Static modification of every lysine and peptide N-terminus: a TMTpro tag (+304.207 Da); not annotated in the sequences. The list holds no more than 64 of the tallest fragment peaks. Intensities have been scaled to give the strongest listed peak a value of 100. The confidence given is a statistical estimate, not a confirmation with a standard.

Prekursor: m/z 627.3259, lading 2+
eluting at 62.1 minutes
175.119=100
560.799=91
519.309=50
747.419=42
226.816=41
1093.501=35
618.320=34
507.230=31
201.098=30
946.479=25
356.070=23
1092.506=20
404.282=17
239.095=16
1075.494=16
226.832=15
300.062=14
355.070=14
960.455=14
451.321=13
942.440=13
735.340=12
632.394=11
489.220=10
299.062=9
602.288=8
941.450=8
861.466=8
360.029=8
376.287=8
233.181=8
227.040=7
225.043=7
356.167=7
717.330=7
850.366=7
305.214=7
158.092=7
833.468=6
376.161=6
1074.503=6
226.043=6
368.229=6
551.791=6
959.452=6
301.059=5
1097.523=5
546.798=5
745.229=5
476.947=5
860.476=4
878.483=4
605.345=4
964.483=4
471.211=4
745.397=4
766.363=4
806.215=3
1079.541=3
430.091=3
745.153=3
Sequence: VDIDNW[+31.9898]R (confidence 90%)
Modifications: dioxidation on W6 | Molecular formula: C48[13C]7H85N13[15N]2O18 | Calculated monoisotopic mass: 1252.6373 Da | Mass error: -0.0 ppm | Explained intensity: 41% | Measured neutral mass: 1252.637 Da | Order not fixed by the main ion series: none
What each peak is:
175.119: y1
519.309: b2
747.419: b4
618.320: p-H2O++
507.230: y3
404.282: b1
735.340: y5
632.394: b3
489.220: y3-H2O
861.466: b5
376.287: a1
717.330: y5-H2O
850.366: y6
305.214: whole tag
158.092: y1-NH3
833.468: a5
376.161: y2-NH3
1079.541: b6

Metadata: Digest: trypsin. Instrument of acquisition: Orbitrap Fusion Lumos.